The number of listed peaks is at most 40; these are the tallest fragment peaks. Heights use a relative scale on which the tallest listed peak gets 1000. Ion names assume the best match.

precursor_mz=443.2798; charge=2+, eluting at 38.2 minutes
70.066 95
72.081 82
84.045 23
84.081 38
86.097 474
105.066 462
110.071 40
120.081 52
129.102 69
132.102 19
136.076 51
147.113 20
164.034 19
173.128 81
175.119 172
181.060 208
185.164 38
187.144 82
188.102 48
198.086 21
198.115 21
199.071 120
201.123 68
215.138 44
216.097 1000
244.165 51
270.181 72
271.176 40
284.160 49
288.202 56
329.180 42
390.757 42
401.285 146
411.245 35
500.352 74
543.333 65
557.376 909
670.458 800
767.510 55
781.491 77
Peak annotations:
175.12 → y1 +R
288.20 → y2 +L
401.29 → y3 +I
500.35 → y4 +V
557.38 → y5 +G
670.46 → y6 +I
216.10 → b2 +SQ
329.18 → b3 +I
271.18 → y2-NH3
781.49 → y7-NH3
198.09 → b2-H2O
199.07 → b2-NH3
188.10 → a2
270.18 → internal-IGV
72.08 → imm. V
84.05 → imm. Q-NH3
86.10 → imm. L/I
Rank 1: SQIGVILR - 0.99
Modifications: none
Molecular formula: C39H72N12O11
Calculated monoisotopic mass: 884.5444 Da
Explained intensity: 71%
Bonds covered: 6 of 7
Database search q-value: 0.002
Protein match: Small ribosomal subunit protein uS15 N-terminal domain-containing protein (SMACR_00420, A0A8S8ZUF8)
Protein's organism: Sordaria macrospora
Observed mass: 884.545 Da
Order not fixed by the main ion series: S1-Q2

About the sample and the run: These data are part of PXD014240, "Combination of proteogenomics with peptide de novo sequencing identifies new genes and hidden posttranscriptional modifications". The sample is from Sordaria macrospora. Proteolysis was carried out with trypsin.